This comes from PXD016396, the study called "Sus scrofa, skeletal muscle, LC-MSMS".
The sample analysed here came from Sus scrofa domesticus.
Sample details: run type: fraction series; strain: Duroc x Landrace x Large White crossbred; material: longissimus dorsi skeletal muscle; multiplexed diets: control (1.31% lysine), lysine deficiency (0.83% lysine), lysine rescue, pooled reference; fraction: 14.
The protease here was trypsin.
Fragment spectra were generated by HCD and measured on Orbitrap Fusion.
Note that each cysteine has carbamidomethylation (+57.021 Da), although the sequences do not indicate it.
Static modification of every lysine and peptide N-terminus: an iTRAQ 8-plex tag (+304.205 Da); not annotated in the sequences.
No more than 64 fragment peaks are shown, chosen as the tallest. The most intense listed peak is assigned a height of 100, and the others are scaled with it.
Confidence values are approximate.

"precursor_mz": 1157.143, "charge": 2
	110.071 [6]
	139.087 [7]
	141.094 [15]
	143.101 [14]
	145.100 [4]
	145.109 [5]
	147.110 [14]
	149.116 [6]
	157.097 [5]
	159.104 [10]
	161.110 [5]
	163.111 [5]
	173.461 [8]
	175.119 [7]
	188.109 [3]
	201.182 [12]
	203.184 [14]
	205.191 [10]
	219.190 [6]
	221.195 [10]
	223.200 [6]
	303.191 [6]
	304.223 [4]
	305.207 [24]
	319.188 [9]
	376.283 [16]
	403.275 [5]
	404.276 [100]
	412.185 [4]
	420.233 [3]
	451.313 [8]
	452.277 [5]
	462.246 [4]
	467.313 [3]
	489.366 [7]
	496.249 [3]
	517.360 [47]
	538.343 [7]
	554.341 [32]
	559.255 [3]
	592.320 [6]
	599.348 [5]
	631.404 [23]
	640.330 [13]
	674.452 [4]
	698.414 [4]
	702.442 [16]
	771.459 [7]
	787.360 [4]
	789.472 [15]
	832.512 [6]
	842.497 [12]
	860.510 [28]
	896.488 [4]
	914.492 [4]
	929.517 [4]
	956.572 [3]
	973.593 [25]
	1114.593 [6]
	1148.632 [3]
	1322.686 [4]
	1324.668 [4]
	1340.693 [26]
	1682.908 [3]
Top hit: VLNASAIPEGQYIDSK
Estimated probability: 99%
Chemical formula: C89[13C]14H169N25[15N]2O32
Intensity explained: 53%
Bonds covered: 11 of 15
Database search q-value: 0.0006
Measured neutral mass: 2312.271 Da
Order not fixed by the main ion series: P8-E9, G10-Q11, Y12-D14
Peak identities:
404.276 b1
517.360 b2
860.510 b6
1340.693 y9
973.593 b7
631.404 b3
702.442 b4
376.283 a1
789.472 b5
842.497 b6-18
451.313 y1
489.366 a2
771.459 b5-18
538.343 y2
1114.593 y7
832.512 a6
929.517 y5
1322.686 y9-18
1148.632 p-17^2
956.572 b7-17